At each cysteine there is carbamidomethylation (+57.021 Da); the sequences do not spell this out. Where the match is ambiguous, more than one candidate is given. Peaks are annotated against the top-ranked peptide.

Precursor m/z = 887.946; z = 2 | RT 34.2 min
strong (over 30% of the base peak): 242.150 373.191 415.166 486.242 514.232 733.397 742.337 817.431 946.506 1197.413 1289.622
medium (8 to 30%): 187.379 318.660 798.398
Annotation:
y6	733.40
y8 +NV	946.51
y11 +NND	1289.62
b2 +LQ	242.15
b3 +M	373.19
Rank 1: LQMINNDNVNEMVLK
Assignment confidence: very likely, 90%
Elemental formula: C74H127N21O25S2 | Theoretical neutral mass: 1773.8753 Da | Share of listed intensity explained: 43% | Bonds covered: 5 of 14 | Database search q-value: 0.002

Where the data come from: Recorded for this sample: organism: Plasmodium falciparum. The proteins underwent trypsin digestion. Fragmentation type: HCD.